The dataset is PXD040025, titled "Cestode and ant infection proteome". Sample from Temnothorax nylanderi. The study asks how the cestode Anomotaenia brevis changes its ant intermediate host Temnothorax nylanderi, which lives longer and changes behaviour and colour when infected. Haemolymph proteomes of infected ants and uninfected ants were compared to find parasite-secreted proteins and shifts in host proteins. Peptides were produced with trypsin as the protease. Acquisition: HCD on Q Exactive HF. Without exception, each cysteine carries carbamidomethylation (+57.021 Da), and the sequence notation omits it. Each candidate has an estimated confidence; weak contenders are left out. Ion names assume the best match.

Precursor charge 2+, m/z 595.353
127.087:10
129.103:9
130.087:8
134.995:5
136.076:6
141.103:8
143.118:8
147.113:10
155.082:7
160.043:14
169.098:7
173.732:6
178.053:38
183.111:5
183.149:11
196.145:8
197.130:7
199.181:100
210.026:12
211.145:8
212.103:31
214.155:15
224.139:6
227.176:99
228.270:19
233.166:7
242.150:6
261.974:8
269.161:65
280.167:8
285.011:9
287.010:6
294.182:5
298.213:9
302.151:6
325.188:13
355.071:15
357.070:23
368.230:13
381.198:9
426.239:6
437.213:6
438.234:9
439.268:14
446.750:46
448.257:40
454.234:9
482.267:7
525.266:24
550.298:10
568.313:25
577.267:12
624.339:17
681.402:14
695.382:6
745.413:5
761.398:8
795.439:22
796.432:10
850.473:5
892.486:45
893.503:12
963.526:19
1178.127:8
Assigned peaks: AP-CO internal (141.103) | AP internal (169.098) | a2 (199.181) | PN internal (212.103) | b2 (227.176) | y2 (269.161) | b3 (298.213) | PNI internal (325.188) | y3 (368.230) | EAVH internal (437.213) | y8-NH3^2+ (438.234) | y4 (439.268) | y8^2+ (446.750) | PNIE internal (454.234) | y9^2+ (482.267) | PNIEA internal (525.266) | y5-H2O (550.298) | y5 (568.313) | PNIEAV internal (624.339) | y6 (681.402) | y7 (795.439) | y8 (892.486) | y9 (963.526)
Top candidate: LLAPNIEAVHL (prob. 99%)
PTMs: none; Monoisotopic mass: 1188.6867 Da; Cleavages seen: 8 of 10; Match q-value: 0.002; Order not fixed by the main ion series: H10-L11